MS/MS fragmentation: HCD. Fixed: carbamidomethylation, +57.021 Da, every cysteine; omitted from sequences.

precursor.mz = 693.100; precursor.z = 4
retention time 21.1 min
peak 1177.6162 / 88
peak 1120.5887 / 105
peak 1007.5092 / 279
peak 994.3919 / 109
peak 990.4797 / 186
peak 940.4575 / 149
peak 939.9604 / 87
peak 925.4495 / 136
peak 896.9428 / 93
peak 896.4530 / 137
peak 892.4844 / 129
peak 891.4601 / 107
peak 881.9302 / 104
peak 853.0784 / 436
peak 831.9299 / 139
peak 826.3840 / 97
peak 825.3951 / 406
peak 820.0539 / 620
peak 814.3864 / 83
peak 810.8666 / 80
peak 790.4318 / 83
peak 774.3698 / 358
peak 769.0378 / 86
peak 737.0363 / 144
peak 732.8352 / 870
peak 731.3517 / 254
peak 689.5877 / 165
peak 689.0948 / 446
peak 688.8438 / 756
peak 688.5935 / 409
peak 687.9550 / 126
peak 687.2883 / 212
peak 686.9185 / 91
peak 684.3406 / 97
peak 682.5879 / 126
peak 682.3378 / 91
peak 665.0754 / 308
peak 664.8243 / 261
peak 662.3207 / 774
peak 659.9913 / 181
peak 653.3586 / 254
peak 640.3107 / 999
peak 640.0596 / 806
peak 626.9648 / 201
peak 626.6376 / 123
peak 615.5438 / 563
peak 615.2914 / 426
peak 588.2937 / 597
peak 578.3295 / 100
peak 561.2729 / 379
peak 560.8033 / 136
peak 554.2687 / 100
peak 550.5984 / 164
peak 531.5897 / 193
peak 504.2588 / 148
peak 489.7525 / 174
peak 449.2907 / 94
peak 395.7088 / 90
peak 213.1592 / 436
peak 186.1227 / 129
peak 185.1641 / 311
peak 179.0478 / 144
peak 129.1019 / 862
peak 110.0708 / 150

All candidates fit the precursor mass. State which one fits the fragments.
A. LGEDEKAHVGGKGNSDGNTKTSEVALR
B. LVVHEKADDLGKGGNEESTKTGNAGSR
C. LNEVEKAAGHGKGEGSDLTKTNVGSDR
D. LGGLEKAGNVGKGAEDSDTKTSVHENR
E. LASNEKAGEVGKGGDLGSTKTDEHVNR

LVVHEKADDLGKGGNEESTKTGNAGSR, choice B. Match counts for b and y ions: 1 for A, 32 for B, 1 for C, 0 for D and 0 for E.

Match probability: 99%
Labelled peaks: H immonium 110.0708; a2 185.1641; internal-GK 186.1227; b2 213.1592; y8 2+ 395.7088; b4 449.2907; y10 2+ 489.7525; y5 504.2588; y16 3+ 531.5897; y17 3+ 550.5984; y11 2+ 554.2687; b10 2+ 560.8033; y6 561.2729; b5 578.3295; y18 3+ 588.2937; y24 4+ 615.2914; y24 4+ iso1 615.5438; y19 3+ 626.6376; y25 4+ 640.0596; y25 4+ iso1 640.3107; b12 2+ 653.3586; y7 662.3207; y26 4+ 664.8243; y26 4+ iso1 665.0754; precursor-H2O 4+ 688.5935; precursor-NH3 4+ 688.8438; precursor-NH3 4+ iso1 689.0948; y22 3+ 731.3517; y15 2+ 732.8352; b21 3+ 737.0363; y23 3+ 774.3698; y24 3+ 820.0539; y17 2+ 825.3951; b16 2+ 831.9299; y25 3+ 853.0784; y18 2+ 881.9302; y9 891.4601; b8 892.4844; b17 2+ 896.4530; b18 2+ 939.9604; b18 2+ iso1 940.4575; b19 2+ 990.4797; b9 1007.5092; b10 1120.5887; b11 1177.6162